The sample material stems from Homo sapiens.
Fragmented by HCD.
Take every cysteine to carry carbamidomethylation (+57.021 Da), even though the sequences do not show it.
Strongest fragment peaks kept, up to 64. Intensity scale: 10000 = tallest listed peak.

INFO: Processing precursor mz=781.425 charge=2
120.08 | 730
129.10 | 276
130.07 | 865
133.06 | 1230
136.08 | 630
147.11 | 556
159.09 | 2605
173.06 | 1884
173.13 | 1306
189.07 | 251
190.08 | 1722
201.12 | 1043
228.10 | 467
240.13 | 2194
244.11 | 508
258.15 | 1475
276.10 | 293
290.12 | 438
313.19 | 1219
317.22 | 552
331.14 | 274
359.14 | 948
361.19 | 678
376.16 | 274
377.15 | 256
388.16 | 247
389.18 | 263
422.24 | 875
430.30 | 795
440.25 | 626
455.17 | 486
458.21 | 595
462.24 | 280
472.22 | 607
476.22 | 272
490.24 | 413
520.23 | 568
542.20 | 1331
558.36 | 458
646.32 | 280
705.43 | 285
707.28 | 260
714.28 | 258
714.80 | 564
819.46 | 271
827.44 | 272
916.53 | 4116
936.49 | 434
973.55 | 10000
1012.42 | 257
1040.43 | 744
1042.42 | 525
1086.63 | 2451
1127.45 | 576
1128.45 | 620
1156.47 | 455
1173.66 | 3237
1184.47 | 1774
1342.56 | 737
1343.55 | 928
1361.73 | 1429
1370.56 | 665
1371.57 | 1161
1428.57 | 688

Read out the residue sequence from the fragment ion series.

The precursor is at m/z 781.425, its charge is 2+, and its neutral mass is 1560.835 Da.

y ladder, read from the C-terminal end, beginning with water plus a proton (19.018):
y1 147.11: +128.09 = K
y3 317.22: +170.11 = perhaps A + V, or G + L/I (order unknown)
y4 430.30: +113.08 = L/I
y5 558.36: +128.06 = Q
y6 705.43: +147.07 = F
y8 916.53: +211.10 = perhaps N + P (order unknown)
y9 973.55: +57.02 = G
y10 1086.63: +113.08 = L/I
y11 1173.66: +87.03 = S
y13 1361.73: +188.07 = perhaps G + M, or S + T (order unknown)
MH+ - last y ion: 200.11 = perhaps L/I + S, or T + V (order unknown)

The b series goes from the N-terminus, and its starting value is a proton (1.007):
b2 201.12: +200.11 = perhaps L/I + S, or T + V (order unknown)
b3 258.15: +57.03 = G
b4 389.18: +131.03 = M
b5 476.22: +87.04 = S
b7 646.32: +170.10 = perhaps A + V, or G + L/I (order unknown)

So far the sequence reads {200.11}GMSLG{211.10}FQL{170.11}K, with masses in place of the unread parts. Leu and Ile weigh the same, so both are written L.

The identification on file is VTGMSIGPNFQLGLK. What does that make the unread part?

VT accounts for the 200.11 gap (calc. 200.116).
PN accounts for the 211.10 gap (calc. 211.096).
GL accounts for the 170.11 gap (calc. 170.106).
Total: 1560.833 Da calculated, 1560.835 Da from the precursor.

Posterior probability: 0.99
Annotation: 120.08 = imm F; 129.10 = y_1-H2O; 147.11 = y_1; 173.13 = a_2; 189.07 = GM internal; 201.12 = b_2; 240.13 = b_3-H2O; 258.15 = b_3; 276.10 = GMS internal; 290.12 = TGM internal; 317.22 = y_3; 361.19 = a_4; 377.15 = TGMS internal; 389.18 = b_4; 430.30 = y_4; 458.21 = b_5-H2O; 476.22 = b_5; 558.36 = y_5; 646.32 = b_7; 705.43 = y_6; 916.53 = y_8; 973.55 = y_9; 1086.63 = y_10; 1173.66 = y_11; 1361.73 = y_13